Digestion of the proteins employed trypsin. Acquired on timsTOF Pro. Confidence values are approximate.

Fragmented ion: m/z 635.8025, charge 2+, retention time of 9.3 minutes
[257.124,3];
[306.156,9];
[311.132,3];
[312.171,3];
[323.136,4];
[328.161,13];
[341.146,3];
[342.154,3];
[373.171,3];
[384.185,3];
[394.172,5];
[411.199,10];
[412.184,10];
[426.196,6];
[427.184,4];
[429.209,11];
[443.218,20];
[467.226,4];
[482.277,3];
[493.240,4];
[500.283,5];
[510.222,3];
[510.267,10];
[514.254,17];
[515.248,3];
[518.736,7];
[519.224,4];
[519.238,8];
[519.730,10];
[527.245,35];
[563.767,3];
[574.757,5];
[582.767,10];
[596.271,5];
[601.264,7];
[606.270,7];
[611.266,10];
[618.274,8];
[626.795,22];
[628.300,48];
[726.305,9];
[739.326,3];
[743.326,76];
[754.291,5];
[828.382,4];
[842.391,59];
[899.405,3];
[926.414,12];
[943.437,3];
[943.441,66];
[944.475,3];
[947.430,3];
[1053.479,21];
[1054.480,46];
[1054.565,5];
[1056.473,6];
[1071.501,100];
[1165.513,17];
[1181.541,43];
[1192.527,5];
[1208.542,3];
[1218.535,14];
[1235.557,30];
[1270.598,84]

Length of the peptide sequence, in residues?
It contains 11 residues.

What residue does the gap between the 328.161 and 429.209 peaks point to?
The spacing comes out at 101.048. That corresponds to threonine (T), residue mass 101.048.

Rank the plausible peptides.
#1 AQQTVDNAHMR (confidence 99%)

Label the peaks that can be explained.
257.124: int(QQ); 306.156: y2; 311.132: b3-17; 328.161: b3; 411.199: b4-18; 412.184: b4-17; 429.209: b4; 443.218: y3; 510.267: b5-18; 514.254: y4; 527.245: y9-18^2; 611.266: y5-17; 626.795: precursor-18^2; 628.300: y5; 743.326: y6; 828.382: b8; 842.391: y7; 926.414: y8-17; 943.441: y8; 947.430: b9-18; 1053.479: y9-18; 1054.480: y9-17; 1071.501: y9; 1181.541: y10-18; 1270.598: precursor

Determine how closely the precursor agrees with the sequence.
The mass error is +1.6 ppm, as the calculated m/z is 635.8015.

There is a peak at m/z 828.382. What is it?
The ion b8 gives the peak at m/z 828.382; it corresponds to the first 8 residues (AQQTVDNA), charge 1+.

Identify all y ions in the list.
y2, y3, y4, y5, y6, y7, y8 and y9.

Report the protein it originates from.
DUF4170 domain-containing protein (BruAb2_0209, Q579N2), residues 53 to 63.